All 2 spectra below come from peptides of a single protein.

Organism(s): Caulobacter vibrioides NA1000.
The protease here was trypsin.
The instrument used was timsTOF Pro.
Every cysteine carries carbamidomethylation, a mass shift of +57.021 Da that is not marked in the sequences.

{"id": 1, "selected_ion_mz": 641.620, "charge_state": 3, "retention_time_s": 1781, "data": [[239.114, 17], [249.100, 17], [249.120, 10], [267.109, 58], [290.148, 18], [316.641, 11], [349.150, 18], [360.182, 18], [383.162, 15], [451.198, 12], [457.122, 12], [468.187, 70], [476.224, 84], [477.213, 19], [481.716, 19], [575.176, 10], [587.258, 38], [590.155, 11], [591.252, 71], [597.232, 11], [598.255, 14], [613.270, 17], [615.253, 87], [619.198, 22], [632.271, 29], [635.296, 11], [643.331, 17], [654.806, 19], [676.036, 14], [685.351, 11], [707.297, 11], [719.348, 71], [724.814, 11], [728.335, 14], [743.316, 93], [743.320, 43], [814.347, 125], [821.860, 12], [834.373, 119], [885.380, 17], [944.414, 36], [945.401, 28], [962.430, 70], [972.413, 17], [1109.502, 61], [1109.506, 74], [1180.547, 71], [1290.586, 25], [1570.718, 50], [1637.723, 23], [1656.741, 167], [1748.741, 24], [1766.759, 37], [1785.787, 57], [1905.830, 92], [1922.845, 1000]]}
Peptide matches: {"HESGGFQAFQDKDWDR": "99%"}
Peak labels: y2 290.148, y3 476.224, y4 591.252, y5 719.348, y5++ 360.182, y6 834.373, y7 962.430, y7++ 481.716, y8 1109.502, y9 1180.547, y10++ 654.806, y11++ 728.335, y14 1656.741, y15 1785.787, b2 267.109, b5 468.187, b6 615.253, b7 743.316, b8 814.347, b15 1748.741, y7-H2O 944.414, y7-NH3 945.401, y10-H2O 1290.586, b2-H2O 249.100, b6-H2O 597.232, a2 239.114, a6 587.258, precursor 1922.845, int SGGF 349.150

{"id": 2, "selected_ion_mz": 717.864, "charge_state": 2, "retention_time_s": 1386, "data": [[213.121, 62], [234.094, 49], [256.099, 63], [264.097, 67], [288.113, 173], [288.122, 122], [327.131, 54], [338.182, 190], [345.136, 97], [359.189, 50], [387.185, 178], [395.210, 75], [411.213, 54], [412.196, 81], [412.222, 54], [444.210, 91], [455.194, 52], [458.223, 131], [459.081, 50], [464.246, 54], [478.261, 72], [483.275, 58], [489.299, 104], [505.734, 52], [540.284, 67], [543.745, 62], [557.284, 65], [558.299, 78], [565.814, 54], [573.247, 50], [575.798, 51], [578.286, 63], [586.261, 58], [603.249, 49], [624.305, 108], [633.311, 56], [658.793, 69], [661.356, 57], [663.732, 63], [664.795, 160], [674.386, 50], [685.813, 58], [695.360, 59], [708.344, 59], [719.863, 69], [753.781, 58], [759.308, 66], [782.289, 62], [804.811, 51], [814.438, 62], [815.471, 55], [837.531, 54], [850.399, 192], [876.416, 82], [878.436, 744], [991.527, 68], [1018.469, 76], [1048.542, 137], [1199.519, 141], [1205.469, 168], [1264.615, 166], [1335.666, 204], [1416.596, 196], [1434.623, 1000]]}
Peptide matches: {"VADTGIGM[Oxidation]NAATVAK": "99%"}
Peak labels: y5 489.299, y7 674.386, y8++ 411.213, y9 878.436, y10 991.527, y11 1048.542, y13 1264.615, y14 1335.666, b4 387.185, b5 444.210, b6 557.284, y9-CH4SO 814.438, y13-NH3++ 624.305, a4 359.189, int ADTG 345.136

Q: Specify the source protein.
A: histidine kinase (CCNA_03171, A0A0H3CCG2).

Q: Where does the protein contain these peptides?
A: HESGGFQAFQDKDWDR (120-135), VADTGIGMNAATVAK (621-635).

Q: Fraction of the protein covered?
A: 31 of the 850 residues, or 4%.